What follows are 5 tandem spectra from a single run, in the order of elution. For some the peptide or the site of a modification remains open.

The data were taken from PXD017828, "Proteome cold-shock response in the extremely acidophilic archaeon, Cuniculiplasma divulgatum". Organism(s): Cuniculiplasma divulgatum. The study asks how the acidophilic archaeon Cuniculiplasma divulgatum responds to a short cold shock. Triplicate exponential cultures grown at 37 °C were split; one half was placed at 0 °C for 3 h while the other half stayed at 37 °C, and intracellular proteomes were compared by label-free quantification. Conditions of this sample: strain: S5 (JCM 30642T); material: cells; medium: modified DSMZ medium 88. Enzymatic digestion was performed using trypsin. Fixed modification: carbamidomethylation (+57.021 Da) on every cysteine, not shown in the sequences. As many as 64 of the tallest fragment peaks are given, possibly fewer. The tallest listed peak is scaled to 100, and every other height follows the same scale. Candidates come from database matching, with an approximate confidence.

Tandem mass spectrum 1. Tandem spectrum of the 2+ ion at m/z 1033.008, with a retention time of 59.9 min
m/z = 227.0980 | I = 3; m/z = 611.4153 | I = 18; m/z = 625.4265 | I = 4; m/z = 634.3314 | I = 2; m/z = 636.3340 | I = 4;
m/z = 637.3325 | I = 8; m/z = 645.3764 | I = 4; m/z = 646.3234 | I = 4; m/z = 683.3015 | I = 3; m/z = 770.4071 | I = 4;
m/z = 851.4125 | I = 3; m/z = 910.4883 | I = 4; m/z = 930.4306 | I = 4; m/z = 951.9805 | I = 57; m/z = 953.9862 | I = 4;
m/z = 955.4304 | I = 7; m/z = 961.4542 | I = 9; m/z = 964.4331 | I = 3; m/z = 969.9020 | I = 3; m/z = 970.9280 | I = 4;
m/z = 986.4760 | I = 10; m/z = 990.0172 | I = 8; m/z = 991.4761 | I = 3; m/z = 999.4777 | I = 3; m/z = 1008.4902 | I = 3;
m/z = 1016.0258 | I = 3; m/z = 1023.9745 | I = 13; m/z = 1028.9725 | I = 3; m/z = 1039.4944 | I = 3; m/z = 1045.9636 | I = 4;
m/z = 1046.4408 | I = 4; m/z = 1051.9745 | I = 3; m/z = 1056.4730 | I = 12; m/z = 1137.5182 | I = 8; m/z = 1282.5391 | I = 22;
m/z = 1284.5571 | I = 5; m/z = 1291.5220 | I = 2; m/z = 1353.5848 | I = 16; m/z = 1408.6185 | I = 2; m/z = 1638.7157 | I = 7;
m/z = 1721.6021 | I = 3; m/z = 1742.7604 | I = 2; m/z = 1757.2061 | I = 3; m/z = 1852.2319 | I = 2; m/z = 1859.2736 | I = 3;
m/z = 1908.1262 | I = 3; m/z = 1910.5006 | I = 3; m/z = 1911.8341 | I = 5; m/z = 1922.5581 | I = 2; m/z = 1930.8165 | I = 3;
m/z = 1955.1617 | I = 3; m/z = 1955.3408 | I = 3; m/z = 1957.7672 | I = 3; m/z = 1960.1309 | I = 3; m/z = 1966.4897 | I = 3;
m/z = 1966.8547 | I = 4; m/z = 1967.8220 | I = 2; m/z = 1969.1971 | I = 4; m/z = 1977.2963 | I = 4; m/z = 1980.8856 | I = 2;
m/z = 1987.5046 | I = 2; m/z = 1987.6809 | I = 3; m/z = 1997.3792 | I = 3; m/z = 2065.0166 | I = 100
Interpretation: AVVSEEISIDQINEAYER (confidence 0.60)
Peaks accounted for:
m/z = 227.0980 | I = 3 | assignment = ?; m/z = 611.4153 | I = 18 | assignment = ?; m/z = 625.4265 | I = 4 | assignment = ?; m/z = 634.3314 | I = 2 | assignment = ?; m/z = 636.3340 | I = 4 | assignment = ?;
m/z = 637.3325 | I = 8 | assignment = ?; m/z = 645.3764 | I = 4 | assignment = ?; m/z = 646.3234 | I = 4 | assignment = ?; m/z = 683.3015 | I = 3 | assignment = ?; m/z = 770.4071 | I = 4 | assignment = ?;
m/z = 851.4125 | I = 3 | assignment = ?; m/z = 910.4883 | I = 4 | assignment = b(9)-H2O; m/z = 930.4306 | I = 4 | assignment = ?; m/z = 951.9805 | I = 57 | assignment = ?; m/z = 953.9862 | I = 4 | assignment = ?;
m/z = 955.4304 | I = 7 | assignment = ?; m/z = 961.4542 | I = 9 | assignment = ?; m/z = 964.4331 | I = 3 | assignment = ?; m/z = 969.9020 | I = 3 | assignment = ?; m/z = 970.9280 | I = 4 | assignment = ?;
m/z = 986.4760 | I = 10 | assignment = ?; m/z = 990.0172 | I = 8 | assignment = ?; m/z = 991.4761 | I = 3 | assignment = ?; m/z = 999.4777 | I = 3 | assignment = ?; m/z = 1008.4902 | I = 3 | assignment = ?;
m/z = 1016.0258 | I = 3 | assignment = ?; m/z = 1023.9745 | I = 13 | assignment = ?; m/z = 1028.9725 | I = 3 | assignment = ?; m/z = 1039.4944 | I = 3 | assignment = ?; m/z = 1045.9636 | I = 4 | assignment = ?;
m/z = 1046.4408 | I = 4 | assignment = ?; m/z = 1051.9745 | I = 3 | assignment = ?; m/z = 1056.4730 | I = 12 | assignment = ?; m/z = 1137.5182 | I = 8 | assignment = y(9); m/z = 1282.5391 | I = 22 | assignment = ?;
m/z = 1284.5571 | I = 5 | assignment = ?; m/z = 1291.5220 | I = 2 | assignment = ?; m/z = 1353.5848 | I = 16 | assignment = ?; m/z = 1408.6185 | I = 2 | assignment = ?; m/z = 1638.7157 | I = 7 | assignment = ?;
m/z = 1721.6021 | I = 3 | assignment = ?; m/z = 1742.7604 | I = 2 | assignment = ?; m/z = 1757.2061 | I = 3 | assignment = ?; m/z = 1852.2319 | I = 2 | assignment = ?; m/z = 1859.2736 | I = 3 | assignment = ?;
m/z = 1908.1262 | I = 3 | assignment = ?; m/z = 1910.5006 | I = 3 | assignment = ?; m/z = 1911.8341 | I = 5 | assignment = ?; m/z = 1922.5581 | I = 2 | assignment = ?; m/z = 1930.8165 | I = 3 | assignment = ?;
m/z = 1955.1617 | I = 3 | assignment = ?; m/z = 1955.3408 | I = 3 | assignment = ?; m/z = 1957.7672 | I = 3 | assignment = ?; m/z = 1960.1309 | I = 3 | assignment = ?; m/z = 1966.4897 | I = 3 | assignment = ?;
m/z = 1966.8547 | I = 4 | assignment = ?; m/z = 1967.8220 | I = 2 | assignment = ?; m/z = 1969.1971 | I = 4 | assignment = ?; m/z = 1977.2963 | I = 4 | assignment = ?; m/z = 1980.8856 | I = 2 | assignment = ?;
m/z = 1987.5046 | I = 2 | assignment = ?; m/z = 1987.6809 | I = 3 | assignment = ?; m/z = 1997.3792 | I = 3 | assignment = ?; m/z = 2065.0166 | I = 100 | assignment = p

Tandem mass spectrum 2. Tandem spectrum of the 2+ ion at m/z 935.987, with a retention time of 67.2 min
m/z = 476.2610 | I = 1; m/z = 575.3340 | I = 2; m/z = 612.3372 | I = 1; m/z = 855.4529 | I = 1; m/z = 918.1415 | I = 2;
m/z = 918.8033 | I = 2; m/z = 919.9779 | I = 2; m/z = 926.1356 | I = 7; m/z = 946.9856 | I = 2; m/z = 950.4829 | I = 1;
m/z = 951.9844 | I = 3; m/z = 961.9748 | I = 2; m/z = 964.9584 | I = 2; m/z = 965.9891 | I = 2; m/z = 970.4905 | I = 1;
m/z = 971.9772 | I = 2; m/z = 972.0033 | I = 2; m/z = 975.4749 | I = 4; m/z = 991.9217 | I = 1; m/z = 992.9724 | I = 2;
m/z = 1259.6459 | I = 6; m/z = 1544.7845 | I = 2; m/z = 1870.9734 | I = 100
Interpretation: VQVDAVNENDLVVLMGR (confidence 0.90)
Elemental formula: C79H135N23O27S
Source protein: Replication factor A small subunit (CPM_0412, A0A1N5T2G0)
Residues: 88-104
Peaks accounted for:
m/z = 476.2610 | I = 1 | assignment = y(4); m/z = 575.3340 | I = 2 | assignment = y(5); m/z = 612.3372 | I = 1 | assignment = b(6); m/z = 855.4529 | I = 1 | assignment = ?; m/z = 918.1415 | I = 2 | assignment = ?;
m/z = 918.8033 | I = 2 | assignment = ?; m/z = 919.9779 | I = 2 | assignment = ?; m/z = 926.1356 | I = 7 | assignment = ?; m/z = 946.9856 | I = 2 | assignment = ?; m/z = 950.4829 | I = 1 | assignment = ?;
m/z = 951.9844 | I = 3 | assignment = ?; m/z = 961.9748 | I = 2 | assignment = ?; m/z = 964.9584 | I = 2 | assignment = ?; m/z = 965.9891 | I = 2 | assignment = ?; m/z = 970.4905 | I = 1 | assignment = ?;
m/z = 971.9772 | I = 2 | assignment = ?; m/z = 972.0033 | I = 2 | assignment = ?; m/z = 975.4749 | I = 4 | assignment = ?; m/z = 991.9217 | I = 1 | assignment = ?; m/z = 992.9724 | I = 2 | assignment = ?;
m/z = 1259.6459 | I = 6 | assignment = y(11); m/z = 1544.7845 | I = 2 | assignment = y(14); m/z = 1870.9734 | I = 100 | assignment = p

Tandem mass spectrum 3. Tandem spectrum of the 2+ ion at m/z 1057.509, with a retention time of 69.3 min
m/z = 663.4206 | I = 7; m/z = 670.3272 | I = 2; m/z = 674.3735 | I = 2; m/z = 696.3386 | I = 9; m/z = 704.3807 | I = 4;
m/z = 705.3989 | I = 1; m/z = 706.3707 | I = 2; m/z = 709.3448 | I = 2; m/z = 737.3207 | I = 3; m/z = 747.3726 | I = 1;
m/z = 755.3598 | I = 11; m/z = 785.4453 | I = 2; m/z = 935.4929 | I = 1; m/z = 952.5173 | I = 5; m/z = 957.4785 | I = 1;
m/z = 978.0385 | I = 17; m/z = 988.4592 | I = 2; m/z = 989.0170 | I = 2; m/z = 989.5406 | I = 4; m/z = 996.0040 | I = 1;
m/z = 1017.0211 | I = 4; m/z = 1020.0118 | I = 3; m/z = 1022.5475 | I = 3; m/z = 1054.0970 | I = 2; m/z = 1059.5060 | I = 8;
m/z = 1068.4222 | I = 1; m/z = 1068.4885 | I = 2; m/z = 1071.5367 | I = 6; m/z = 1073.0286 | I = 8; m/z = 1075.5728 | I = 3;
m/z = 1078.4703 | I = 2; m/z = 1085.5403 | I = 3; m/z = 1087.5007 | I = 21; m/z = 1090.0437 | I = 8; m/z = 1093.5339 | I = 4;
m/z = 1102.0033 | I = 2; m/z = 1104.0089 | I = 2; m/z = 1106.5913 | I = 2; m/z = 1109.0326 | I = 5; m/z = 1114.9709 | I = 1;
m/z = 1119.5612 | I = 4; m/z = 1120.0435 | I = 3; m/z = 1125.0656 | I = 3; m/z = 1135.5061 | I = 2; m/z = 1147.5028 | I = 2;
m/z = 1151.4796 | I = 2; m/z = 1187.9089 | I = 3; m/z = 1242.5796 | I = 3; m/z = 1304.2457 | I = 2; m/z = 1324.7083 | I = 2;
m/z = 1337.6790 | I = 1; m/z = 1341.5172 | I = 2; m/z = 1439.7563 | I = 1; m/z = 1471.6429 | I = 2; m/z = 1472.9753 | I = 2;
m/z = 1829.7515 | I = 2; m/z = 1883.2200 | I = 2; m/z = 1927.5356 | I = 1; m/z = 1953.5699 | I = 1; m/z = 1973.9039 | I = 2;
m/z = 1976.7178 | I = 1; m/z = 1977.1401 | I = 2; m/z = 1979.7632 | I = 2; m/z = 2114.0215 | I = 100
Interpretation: AMETDQNPLELSSLYFQK (confidence 0.60)
Peaks accounted for:
m/z = 663.4206 | I = 7 | assignment = ?; m/z = 670.3272 | I = 2 | assignment = ?; m/z = 674.3735 | I = 2 | assignment = ?; m/z = 696.3386 | I = 9 | assignment = ?; m/z = 704.3807 | I = 4 | assignment = ?;
m/z = 705.3989 | I = 1 | assignment = ?; m/z = 706.3707 | I = 2 | assignment = ?; m/z = 709.3448 | I = 2 | assignment = ?; m/z = 737.3207 | I = 3 | assignment = ?; m/z = 747.3726 | I = 1 | assignment = ?;
m/z = 755.3598 | I = 11 | assignment = ?; m/z = 785.4453 | I = 2 | assignment = ?; m/z = 935.4929 | I = 1 | assignment = ?; m/z = 952.5173 | I = 5 | assignment = ?; m/z = 957.4785 | I = 1 | assignment = ?;
m/z = 978.0385 | I = 17 | assignment = ?; m/z = 988.4592 | I = 2 | assignment = ?; m/z = 989.0170 | I = 2 | assignment = ?; m/z = 989.5406 | I = 4 | assignment = ?; m/z = 996.0040 | I = 1 | assignment = ?;
m/z = 1017.0211 | I = 4 | assignment = ?; m/z = 1020.0118 | I = 3 | assignment = ?; m/z = 1022.5475 | I = 3 | assignment = ?; m/z = 1054.0970 | I = 2 | assignment = ?; m/z = 1059.5060 | I = 8 | assignment = ?;
m/z = 1068.4222 | I = 1 | assignment = ?; m/z = 1068.4885 | I = 2 | assignment = ?; m/z = 1071.5367 | I = 6 | assignment = ?; m/z = 1073.0286 | I = 8 | assignment = ?; m/z = 1075.5728 | I = 3 | assignment = ?;
m/z = 1078.4703 | I = 2 | assignment = ?; m/z = 1085.5403 | I = 3 | assignment = ?; m/z = 1087.5007 | I = 21 | assignment = ?; m/z = 1090.0437 | I = 8 | assignment = ?; m/z = 1093.5339 | I = 4 | assignment = ?;
m/z = 1102.0033 | I = 2 | assignment = ?; m/z = 1104.0089 | I = 2 | assignment = ?; m/z = 1106.5913 | I = 2 | assignment = ?; m/z = 1109.0326 | I = 5 | assignment = ?; m/z = 1114.9709 | I = 1 | assignment = ?;
m/z = 1119.5612 | I = 4 | assignment = ?; m/z = 1120.0435 | I = 3 | assignment = ?; m/z = 1125.0656 | I = 3 | assignment = ?; m/z = 1135.5061 | I = 2 | assignment = ?; m/z = 1147.5028 | I = 2 | assignment = ?;
m/z = 1151.4796 | I = 2 | assignment = ?; m/z = 1187.9089 | I = 3 | assignment = ?; m/z = 1242.5796 | I = 3 | assignment = b(11); m/z = 1304.2457 | I = 2 | assignment = ?; m/z = 1324.7083 | I = 2 | assignment = y(11);
m/z = 1337.6790 | I = 1 | assignment = ?; m/z = 1341.5172 | I = 2 | assignment = ?; m/z = 1439.7563 | I = 1 | assignment = ?; m/z = 1471.6429 | I = 2 | assignment = ?; m/z = 1472.9753 | I = 2 | assignment = ?;
m/z = 1829.7515 | I = 2 | assignment = ?; m/z = 1883.2200 | I = 2 | assignment = ?; m/z = 1927.5356 | I = 1 | assignment = ?; m/z = 1953.5699 | I = 1 | assignment = ?; m/z = 1973.9039 | I = 2 | assignment = ?;
m/z = 1976.7178 | I = 1 | assignment = ?; m/z = 1977.1401 | I = 2 | assignment = ?; m/z = 1979.7632 | I = 2 | assignment = ?; m/z = 2114.0215 | I = 100 | assignment = p

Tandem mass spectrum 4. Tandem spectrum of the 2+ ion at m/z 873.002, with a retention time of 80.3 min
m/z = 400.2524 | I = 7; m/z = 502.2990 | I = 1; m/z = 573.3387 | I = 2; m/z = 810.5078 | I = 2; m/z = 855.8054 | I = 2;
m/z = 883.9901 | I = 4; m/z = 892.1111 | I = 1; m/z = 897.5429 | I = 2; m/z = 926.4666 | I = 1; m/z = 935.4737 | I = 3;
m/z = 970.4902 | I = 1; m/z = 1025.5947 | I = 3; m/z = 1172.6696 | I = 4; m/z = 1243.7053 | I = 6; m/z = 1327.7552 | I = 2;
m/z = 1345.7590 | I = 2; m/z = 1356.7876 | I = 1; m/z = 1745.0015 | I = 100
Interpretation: AGLFLAFQSPISIPGVK (confidence 0.90)
Elemental formula: C84H133N19O21
Source protein: FeS assembly ATPase SufC (CPM_0640, A0A1N5TSS3)
Residues: 80-96
Peaks accounted for:
m/z = 400.2524 | I = 7 | assignment = y(4); m/z = 502.2990 | I = 1 | assignment = b(5); m/z = 573.3387 | I = 2 | assignment = b(6); m/z = 810.5078 | I = 2 | assignment = y(8); m/z = 855.8054 | I = 2 | assignment = ?;
m/z = 883.9901 | I = 4 | assignment = ?; m/z = 892.1111 | I = 1 | assignment = ?; m/z = 897.5429 | I = 2 | assignment = y(9); m/z = 926.4666 | I = 1 | assignment = ?; m/z = 935.4737 | I = 3 | assignment = ?;
m/z = 970.4902 | I = 1 | assignment = ?; m/z = 1025.5947 | I = 3 | assignment = y(10); m/z = 1172.6696 | I = 4 | assignment = y(11); m/z = 1243.7053 | I = 6 | assignment = y(12); m/z = 1327.7552 | I = 2 | assignment = b(13)-H2O;
m/z = 1345.7590 | I = 2 | assignment = b(13); m/z = 1356.7876 | I = 1 | assignment = y(13); m/z = 1745.0015 | I = 100 | assignment = p

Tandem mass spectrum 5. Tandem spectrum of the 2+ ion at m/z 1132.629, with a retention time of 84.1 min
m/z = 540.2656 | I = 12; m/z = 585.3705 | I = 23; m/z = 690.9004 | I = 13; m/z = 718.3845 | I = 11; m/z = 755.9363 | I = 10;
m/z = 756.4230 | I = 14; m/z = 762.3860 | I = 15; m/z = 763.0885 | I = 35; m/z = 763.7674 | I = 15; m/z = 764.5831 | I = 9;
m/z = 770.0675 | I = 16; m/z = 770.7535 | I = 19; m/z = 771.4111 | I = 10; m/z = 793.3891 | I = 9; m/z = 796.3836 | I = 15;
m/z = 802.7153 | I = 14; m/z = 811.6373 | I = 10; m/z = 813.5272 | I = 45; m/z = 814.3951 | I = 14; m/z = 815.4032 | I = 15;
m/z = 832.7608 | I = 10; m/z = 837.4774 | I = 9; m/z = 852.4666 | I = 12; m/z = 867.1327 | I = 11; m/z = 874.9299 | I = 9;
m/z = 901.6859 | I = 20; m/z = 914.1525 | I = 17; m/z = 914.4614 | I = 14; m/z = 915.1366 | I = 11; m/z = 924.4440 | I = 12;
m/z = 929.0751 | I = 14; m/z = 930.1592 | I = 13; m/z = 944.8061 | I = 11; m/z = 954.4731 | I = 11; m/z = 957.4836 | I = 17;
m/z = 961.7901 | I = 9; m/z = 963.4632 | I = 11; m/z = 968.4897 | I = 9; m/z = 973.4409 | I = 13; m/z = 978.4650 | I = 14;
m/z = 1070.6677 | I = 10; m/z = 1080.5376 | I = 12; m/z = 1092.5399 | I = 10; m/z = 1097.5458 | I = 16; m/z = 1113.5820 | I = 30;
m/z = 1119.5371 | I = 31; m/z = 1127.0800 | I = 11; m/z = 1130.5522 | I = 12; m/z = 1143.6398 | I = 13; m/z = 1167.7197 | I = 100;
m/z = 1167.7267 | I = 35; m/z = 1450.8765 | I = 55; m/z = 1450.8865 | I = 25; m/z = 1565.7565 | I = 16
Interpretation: DGDINVSIPSVPGSIPLVILMK (confidence 0.60)
Peaks accounted for:
m/z = 540.2656 | I = 12 | assignment = ?; m/z = 585.3705 | I = 23 | assignment = ?; m/z = 690.9004 | I = 13 | assignment = ?; m/z = 718.3845 | I = 11 | assignment = ?; m/z = 755.9363 | I = 10 | assignment = ?;
m/z = 756.4230 | I = 14 | assignment = ?; m/z = 762.3860 | I = 15 | assignment = ?; m/z = 763.0885 | I = 35 | assignment = ?; m/z = 763.7674 | I = 15 | assignment = ?; m/z = 764.5831 | I = 9 | assignment = ?;
m/z = 770.0675 | I = 16 | assignment = ?; m/z = 770.7535 | I = 19 | assignment = ?; m/z = 771.4111 | I = 10 | assignment = ?; m/z = 793.3891 | I = 9 | assignment = ?; m/z = 796.3836 | I = 15 | assignment = b(8)-H2O;
m/z = 802.7153 | I = 14 | assignment = ?; m/z = 811.6373 | I = 10 | assignment = ?; m/z = 813.5272 | I = 45 | assignment = y(7); m/z = 814.3951 | I = 14 | assignment = b(8); m/z = 815.4032 | I = 15 | assignment = b(8) M+1;
m/z = 832.7608 | I = 10 | assignment = ?; m/z = 837.4774 | I = 9 | assignment = ?; m/z = 852.4666 | I = 12 | assignment = ?; m/z = 867.1327 | I = 11 | assignment = ?; m/z = 874.9299 | I = 9 | assignment = ?;
m/z = 901.6859 | I = 20 | assignment = ?; m/z = 914.1525 | I = 17 | assignment = ?; m/z = 914.4614 | I = 14 | assignment = ?; m/z = 915.1366 | I = 11 | assignment = ?; m/z = 924.4440 | I = 12 | assignment = ?;
m/z = 929.0751 | I = 14 | assignment = ?; m/z = 930.1592 | I = 13 | assignment = ?; m/z = 944.8061 | I = 11 | assignment = ?; m/z = 954.4731 | I = 11 | assignment = ?; m/z = 957.4836 | I = 17 | assignment = ?;
m/z = 961.7901 | I = 9 | assignment = ?; m/z = 963.4632 | I = 11 | assignment = ?; m/z = 968.4897 | I = 9 | assignment = ?; m/z = 973.4409 | I = 13 | assignment = ?; m/z = 978.4650 | I = 14 | assignment = ?;
m/z = 1070.6677 | I = 10 | assignment = y(10); m/z = 1080.5376 | I = 12 | assignment = ?; m/z = 1092.5399 | I = 10 | assignment = ?; m/z = 1097.5458 | I = 16 | assignment = b(11); m/z = 1113.5820 | I = 30 | assignment = ?;
m/z = 1119.5371 | I = 31 | assignment = ?; m/z = 1127.0800 | I = 11 | assignment = ?; m/z = 1130.5522 | I = 12 | assignment = ?; m/z = 1143.6398 | I = 13 | assignment = ?; m/z = 1167.7197 | I = 100 | assignment = y(11);
m/z = 1167.7267 | I = 35 | assignment = ?; m/z = 1450.8765 | I = 55 | assignment = y(14); m/z = 1450.8865 | I = 25 | assignment = ?; m/z = 1565.7565 | I = 16 | assignment = ?